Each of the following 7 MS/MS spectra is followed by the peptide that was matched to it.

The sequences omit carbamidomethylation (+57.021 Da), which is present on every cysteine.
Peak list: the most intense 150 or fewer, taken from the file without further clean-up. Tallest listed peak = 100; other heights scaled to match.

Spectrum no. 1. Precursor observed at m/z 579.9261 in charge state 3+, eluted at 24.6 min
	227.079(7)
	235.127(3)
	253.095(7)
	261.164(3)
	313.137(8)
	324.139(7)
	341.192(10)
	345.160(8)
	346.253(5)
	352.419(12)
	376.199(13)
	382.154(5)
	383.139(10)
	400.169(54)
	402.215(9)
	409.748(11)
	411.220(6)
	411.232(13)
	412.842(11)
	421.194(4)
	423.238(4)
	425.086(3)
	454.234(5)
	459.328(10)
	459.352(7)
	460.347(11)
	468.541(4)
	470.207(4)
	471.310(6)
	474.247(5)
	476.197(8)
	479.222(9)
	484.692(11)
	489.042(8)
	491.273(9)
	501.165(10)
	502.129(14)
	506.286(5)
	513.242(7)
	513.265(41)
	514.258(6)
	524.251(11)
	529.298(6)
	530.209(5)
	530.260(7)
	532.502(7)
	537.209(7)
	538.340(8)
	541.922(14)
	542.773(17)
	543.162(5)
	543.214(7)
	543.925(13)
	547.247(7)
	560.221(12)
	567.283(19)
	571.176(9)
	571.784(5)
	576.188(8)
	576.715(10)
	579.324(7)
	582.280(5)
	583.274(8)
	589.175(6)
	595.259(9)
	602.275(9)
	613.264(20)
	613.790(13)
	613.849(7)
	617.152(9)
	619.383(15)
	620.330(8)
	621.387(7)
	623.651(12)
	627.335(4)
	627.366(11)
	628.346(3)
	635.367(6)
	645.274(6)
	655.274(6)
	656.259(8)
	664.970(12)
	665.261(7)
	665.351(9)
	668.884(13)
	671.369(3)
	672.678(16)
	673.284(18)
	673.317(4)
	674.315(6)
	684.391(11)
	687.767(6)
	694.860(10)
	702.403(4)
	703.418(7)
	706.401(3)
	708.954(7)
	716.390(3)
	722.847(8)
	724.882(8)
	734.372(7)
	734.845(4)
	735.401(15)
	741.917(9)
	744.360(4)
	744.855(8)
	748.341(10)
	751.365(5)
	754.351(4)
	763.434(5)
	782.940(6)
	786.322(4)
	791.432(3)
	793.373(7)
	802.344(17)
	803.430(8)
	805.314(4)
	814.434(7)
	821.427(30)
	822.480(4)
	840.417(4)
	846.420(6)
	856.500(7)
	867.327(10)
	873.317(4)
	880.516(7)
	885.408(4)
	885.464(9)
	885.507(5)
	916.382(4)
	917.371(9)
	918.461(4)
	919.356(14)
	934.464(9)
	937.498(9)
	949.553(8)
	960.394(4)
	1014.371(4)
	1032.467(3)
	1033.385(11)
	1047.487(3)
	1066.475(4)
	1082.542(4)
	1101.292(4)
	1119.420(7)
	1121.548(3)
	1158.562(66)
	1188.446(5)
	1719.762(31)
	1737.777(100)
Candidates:
  DHFLCEDDSCLAKK (0.99)
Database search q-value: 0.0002
Peak assignments:
1737.777,p
400.169,b3
821.427,y7
613.264,y10++
673.284,b5
802.344,b6
560.221,b9++
524.251,y9-H2O++
459.328,y4
402.215,y7-H2O++
917.371,b7
803.430,y7-H2O
253.095,b2
1119.420,b9
513.242,b4
411.220,y7++
687.767,b11-H2O++
655.274,b5-H2O
346.253,y3
382.154,b3-H2O
1014.371,b8-H2O
734.845,y12-NH3++
918.461,y8-H2O
1047.487,y9-H2O
706.401,y6

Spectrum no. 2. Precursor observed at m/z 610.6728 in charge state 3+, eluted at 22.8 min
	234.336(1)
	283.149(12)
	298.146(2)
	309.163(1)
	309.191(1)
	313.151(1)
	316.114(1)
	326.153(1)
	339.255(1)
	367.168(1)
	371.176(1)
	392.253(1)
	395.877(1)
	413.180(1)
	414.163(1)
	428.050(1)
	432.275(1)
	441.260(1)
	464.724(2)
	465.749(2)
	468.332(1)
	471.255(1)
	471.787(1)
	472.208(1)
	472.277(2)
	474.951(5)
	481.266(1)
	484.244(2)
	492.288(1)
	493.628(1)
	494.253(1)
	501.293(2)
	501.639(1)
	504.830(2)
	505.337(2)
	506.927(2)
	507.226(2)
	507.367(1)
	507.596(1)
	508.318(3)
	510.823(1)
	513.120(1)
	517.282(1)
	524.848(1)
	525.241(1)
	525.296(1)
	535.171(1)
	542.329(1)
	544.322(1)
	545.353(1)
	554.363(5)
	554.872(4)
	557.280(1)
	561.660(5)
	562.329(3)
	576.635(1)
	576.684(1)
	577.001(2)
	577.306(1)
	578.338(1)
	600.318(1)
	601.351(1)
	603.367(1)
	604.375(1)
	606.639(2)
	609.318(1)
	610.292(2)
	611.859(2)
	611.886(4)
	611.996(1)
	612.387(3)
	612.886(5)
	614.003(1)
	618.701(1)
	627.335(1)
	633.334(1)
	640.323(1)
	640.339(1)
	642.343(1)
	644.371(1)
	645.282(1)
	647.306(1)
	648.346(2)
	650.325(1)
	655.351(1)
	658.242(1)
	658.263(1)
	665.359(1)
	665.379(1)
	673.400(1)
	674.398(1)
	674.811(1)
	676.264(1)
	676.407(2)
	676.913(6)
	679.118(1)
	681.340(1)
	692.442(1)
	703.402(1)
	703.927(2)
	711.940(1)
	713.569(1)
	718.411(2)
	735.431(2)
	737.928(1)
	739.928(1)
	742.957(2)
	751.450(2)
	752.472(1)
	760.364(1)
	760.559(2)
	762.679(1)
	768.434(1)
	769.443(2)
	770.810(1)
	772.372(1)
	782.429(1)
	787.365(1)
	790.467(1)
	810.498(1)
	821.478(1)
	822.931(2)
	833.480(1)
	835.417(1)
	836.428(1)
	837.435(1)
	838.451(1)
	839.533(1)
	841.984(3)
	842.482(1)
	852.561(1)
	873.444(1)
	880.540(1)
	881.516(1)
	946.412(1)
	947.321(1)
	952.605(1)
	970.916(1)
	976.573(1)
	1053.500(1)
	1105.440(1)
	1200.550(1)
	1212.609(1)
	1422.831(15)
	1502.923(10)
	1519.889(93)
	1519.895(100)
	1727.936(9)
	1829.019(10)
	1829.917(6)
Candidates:
  FYPAEDVKKPLPNRR (0.90)
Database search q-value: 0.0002
Peak assignments:
1519.889,y13
1422.831,y12
283.149,a2
474.951,y12+++
554.363,y9++
841.984,y14++
735.431,y6-NH3
504.830,y8++
676.407,y11++
751.450,y13-H2O++
298.146,internal PAE
542.329,y4
432.275,y7-NH3++
603.367,y10-NH3++
833.480,y14-NH3++
842.482,y14++ M+1
703.402,y12-NH3++
525.296,y4-NH3
752.472,y6
880.540,y7
640.339,internal PAEDVK

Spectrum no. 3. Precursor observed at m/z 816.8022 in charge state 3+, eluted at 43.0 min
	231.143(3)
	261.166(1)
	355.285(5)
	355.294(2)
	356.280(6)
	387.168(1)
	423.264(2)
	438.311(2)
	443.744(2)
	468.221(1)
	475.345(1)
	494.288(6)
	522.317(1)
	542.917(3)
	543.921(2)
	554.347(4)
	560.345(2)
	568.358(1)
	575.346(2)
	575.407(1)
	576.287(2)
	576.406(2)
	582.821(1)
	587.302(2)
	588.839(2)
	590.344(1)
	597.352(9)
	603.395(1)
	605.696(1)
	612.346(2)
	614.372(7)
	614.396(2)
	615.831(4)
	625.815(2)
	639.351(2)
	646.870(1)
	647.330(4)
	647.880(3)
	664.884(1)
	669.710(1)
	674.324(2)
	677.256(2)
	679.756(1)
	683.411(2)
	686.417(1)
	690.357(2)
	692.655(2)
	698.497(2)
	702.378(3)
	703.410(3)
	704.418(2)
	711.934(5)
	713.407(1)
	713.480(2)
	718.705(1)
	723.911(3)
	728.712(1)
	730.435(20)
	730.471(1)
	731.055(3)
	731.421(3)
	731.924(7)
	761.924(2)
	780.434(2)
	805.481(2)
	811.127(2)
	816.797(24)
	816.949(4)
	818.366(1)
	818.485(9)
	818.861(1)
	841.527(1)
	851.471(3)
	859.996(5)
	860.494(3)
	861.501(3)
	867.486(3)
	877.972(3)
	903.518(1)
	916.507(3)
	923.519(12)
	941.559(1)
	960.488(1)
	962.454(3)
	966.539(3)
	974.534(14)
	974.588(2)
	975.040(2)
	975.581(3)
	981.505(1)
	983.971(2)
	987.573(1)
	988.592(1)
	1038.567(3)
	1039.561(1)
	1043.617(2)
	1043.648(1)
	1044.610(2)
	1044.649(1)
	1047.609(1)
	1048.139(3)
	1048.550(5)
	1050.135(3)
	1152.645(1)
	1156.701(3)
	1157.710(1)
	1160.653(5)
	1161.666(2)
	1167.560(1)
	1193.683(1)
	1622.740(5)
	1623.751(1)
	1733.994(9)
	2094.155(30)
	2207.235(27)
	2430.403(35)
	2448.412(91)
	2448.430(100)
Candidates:
  KIIFTNVGNPHALGQKPLTFPR (0.90)
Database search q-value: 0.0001
Peak assignments:
2448.412,p
2094.155,y19
2207.235,y20
730.435,y6
923.519,y17++
614.372,y11++
731.924,b14++
494.288,b9++
1160.653,y21++
859.996,b16++
731.421,y13++
1156.701,y10
703.410,b13++
860.494,b16++ M+1
1038.567,y19-H2O++
811.127,p-NH3+++
1043.617,y9
646.870,b12++
1157.710,y10 M+1
713.407,y6-NH3
603.395,b5
987.573,b9
522.317,y9++

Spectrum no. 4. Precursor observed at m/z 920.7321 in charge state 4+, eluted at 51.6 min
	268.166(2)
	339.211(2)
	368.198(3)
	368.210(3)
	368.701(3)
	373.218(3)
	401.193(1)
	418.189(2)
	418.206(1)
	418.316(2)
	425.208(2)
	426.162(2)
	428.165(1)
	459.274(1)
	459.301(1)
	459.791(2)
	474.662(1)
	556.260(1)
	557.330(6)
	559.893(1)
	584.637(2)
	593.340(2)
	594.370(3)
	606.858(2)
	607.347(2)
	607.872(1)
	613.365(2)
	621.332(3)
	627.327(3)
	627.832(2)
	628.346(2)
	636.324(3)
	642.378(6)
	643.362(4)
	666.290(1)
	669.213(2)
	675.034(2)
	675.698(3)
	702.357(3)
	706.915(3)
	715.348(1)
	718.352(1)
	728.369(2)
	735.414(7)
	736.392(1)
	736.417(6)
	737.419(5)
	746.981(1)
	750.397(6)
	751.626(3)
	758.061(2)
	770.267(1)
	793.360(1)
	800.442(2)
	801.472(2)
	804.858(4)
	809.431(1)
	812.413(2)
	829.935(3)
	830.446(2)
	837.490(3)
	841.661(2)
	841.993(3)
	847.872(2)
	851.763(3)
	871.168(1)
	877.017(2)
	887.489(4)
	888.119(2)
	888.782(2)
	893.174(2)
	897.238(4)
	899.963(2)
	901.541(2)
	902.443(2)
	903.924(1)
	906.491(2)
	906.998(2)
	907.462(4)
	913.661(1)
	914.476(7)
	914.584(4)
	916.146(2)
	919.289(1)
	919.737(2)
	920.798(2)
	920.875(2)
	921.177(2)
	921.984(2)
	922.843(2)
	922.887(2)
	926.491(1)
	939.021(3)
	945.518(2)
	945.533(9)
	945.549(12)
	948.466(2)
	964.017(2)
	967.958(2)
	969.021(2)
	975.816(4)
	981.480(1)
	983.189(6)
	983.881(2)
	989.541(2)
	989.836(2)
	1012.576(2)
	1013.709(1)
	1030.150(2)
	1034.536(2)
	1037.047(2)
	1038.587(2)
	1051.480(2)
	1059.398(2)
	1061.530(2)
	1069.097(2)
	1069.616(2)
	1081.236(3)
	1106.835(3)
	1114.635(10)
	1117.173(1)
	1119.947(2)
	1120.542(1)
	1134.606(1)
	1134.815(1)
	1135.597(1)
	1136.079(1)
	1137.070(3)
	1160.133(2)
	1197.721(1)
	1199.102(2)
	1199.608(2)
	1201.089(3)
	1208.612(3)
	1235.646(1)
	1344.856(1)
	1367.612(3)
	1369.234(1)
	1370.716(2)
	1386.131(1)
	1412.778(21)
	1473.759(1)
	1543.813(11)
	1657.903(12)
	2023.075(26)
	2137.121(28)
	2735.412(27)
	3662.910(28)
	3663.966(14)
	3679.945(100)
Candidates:
  NRDLHVPIPAVAEMNPNVNVFVPPRDGFSGPAPR (0.90)
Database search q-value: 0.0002
Peak assignments:
3679.945,p
2137.121,y20
2735.412,y26
2023.075,y19
1412.778,b13
1543.813,b14
945.533,b8
750.397,y14++
642.378,b12++
368.198,b6++
636.324,b5
368.701,b6++ M+1
627.327,y12++
675.034,y19+++
627.832,y12++ M+1
268.166,internal PAV
606.858,b11++
1199.102,y22++
1199.608,y22++ M+1
906.491,y17++
906.998,y17++ M+1
926.491,b25+++
1235.646,y12-H2O

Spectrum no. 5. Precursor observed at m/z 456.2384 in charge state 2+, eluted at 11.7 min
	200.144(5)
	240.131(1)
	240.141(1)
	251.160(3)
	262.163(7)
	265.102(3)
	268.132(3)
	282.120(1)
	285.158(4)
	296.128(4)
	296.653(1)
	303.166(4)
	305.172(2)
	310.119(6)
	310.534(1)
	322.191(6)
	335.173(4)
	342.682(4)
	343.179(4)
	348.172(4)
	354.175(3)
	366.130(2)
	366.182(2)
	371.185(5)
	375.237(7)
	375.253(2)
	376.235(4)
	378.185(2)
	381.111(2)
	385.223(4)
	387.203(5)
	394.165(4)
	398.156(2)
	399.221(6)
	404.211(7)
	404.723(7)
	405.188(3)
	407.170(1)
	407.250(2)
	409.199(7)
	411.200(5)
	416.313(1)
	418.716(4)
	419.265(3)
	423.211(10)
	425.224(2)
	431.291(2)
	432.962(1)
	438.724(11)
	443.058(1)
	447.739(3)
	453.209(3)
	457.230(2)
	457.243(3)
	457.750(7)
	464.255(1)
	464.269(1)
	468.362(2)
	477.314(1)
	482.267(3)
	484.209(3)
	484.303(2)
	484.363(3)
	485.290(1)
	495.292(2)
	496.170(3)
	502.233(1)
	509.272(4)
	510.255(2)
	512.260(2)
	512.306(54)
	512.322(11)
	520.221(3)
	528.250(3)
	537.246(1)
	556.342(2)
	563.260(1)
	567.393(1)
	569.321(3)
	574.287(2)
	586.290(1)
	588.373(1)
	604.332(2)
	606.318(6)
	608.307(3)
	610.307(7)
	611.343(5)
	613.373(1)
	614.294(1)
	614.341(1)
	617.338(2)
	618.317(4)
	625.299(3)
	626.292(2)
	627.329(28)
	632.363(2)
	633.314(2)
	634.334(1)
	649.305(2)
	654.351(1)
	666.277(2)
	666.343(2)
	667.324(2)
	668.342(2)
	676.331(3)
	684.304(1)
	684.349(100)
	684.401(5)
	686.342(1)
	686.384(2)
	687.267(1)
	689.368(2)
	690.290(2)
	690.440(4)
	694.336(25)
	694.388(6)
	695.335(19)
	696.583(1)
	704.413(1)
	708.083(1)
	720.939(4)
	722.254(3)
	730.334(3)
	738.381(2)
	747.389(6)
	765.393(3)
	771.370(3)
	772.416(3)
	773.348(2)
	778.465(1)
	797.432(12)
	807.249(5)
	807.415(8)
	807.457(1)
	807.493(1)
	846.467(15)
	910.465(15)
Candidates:
  NIGDHISR (0.90)
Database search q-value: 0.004
Peak assignments:
684.349,y6
627.329,y5
797.432,y7
375.237,y3
310.119,internal GDH
399.221,y7++
342.682,y6++
285.158,b3
268.132,b3-NH3
520.221,b5-NH3
666.343,y6-H2O
366.182,internal DHI
667.324,y6-NH3
537.246,b5

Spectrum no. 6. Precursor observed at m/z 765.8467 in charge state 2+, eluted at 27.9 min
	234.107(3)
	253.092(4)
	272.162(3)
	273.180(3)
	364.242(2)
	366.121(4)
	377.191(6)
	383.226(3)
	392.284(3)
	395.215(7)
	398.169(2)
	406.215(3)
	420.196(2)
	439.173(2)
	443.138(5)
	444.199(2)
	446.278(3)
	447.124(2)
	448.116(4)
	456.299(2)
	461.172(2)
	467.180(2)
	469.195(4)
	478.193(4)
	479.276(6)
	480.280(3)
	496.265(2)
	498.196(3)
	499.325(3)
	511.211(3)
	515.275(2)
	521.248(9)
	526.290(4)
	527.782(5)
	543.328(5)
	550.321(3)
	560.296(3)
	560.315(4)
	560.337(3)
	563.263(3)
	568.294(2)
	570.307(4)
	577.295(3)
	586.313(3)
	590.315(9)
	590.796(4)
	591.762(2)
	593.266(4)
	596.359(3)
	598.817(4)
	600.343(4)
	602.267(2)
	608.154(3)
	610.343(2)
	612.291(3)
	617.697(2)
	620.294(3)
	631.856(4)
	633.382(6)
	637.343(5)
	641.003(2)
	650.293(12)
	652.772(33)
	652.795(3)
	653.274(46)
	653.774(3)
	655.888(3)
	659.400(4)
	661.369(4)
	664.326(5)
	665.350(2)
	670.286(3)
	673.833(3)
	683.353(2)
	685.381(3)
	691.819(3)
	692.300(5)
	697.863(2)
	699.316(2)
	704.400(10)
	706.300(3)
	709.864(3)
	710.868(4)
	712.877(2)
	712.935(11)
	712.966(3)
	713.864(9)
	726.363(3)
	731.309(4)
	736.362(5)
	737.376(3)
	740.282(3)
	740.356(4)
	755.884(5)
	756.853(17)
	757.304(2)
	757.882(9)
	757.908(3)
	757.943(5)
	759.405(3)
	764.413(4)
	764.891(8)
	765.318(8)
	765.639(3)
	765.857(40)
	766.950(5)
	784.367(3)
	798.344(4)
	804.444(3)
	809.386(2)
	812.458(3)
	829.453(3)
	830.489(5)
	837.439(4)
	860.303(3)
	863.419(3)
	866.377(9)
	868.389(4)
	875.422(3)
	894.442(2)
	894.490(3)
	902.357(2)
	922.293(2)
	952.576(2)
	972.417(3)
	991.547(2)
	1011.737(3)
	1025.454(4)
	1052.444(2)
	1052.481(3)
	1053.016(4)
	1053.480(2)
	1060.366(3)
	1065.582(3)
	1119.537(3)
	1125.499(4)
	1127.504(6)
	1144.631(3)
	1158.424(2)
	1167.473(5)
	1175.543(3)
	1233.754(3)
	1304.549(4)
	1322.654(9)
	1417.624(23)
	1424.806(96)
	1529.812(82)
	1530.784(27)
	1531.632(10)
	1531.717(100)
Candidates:
  ILHDWTDEDCVK (0.90)
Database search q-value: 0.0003
Peak assignments:
653.274,y10++ M+1
765.857,p++
652.772,y10++
1417.624,y11
756.853,p-H2O++
650.293,y5
521.248,y4
866.377,y7
479.276,b4
1167.473,y9
1304.549,y10
1125.499,b9
480.280,b4 M+1
406.215,y3
563.263,b9++
863.419,b7-H2O
653.774,y10++ M+2
364.242,b3
665.350,b5
1052.444,y8

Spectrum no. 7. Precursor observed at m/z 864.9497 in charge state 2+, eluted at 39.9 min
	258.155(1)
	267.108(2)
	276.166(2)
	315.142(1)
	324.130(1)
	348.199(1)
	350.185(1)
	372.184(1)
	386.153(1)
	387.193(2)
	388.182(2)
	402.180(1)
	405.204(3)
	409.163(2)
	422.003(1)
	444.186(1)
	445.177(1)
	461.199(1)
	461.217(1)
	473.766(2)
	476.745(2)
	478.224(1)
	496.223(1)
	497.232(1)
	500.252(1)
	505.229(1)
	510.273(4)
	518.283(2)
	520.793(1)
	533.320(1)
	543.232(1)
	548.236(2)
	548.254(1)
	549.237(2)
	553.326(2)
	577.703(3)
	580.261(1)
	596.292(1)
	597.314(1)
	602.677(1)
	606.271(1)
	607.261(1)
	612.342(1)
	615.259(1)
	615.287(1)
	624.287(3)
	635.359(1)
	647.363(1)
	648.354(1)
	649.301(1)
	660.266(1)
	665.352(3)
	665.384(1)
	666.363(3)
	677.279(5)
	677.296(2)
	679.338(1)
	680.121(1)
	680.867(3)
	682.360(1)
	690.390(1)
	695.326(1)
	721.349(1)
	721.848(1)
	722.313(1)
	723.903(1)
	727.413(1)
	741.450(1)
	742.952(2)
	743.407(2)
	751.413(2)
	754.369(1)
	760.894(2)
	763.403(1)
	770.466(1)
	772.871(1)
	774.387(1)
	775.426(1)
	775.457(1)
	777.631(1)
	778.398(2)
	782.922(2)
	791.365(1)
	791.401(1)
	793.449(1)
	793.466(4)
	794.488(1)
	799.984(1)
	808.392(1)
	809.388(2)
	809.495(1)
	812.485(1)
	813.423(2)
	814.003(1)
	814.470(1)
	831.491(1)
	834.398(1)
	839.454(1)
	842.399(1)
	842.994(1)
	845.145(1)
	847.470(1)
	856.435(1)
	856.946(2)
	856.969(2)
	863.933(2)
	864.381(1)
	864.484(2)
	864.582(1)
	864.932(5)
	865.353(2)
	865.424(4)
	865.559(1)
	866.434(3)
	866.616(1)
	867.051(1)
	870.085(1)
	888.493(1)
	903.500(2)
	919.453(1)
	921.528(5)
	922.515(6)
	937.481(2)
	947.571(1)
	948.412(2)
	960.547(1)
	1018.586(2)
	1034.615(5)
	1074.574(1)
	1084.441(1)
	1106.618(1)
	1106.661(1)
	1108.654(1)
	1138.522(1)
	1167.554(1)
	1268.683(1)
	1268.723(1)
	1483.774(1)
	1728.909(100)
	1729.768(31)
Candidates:
  TGSSQYAIQKFIEEK (0.90)
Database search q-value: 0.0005
Peak assignments:
665.352,y5
405.204,y3
677.296,b7-H2O
903.500,y7-H2O
387.193,y3-H2O
518.283,y4
553.326,y9++
597.314,b11-H2O++
461.199,b5
856.435,p-NH3++
793.449,y6
808.392,b8
775.426,y6-H2O
1483.774,y12
791.365,b8-NH3
1268.683,y10

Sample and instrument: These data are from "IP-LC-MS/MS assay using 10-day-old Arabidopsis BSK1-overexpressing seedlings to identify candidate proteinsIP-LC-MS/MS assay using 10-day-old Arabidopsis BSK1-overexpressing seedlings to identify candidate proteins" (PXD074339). The sample is from Arabidopsis thaliana. Conditions of this sample: material: seedlings; time: 10 days; extract: anti-GFP immunoprecipitation. Proteins were proteolysed with trypsin. The mass spectrometer used was timsTOF Pro, with CID as the fragmentation method.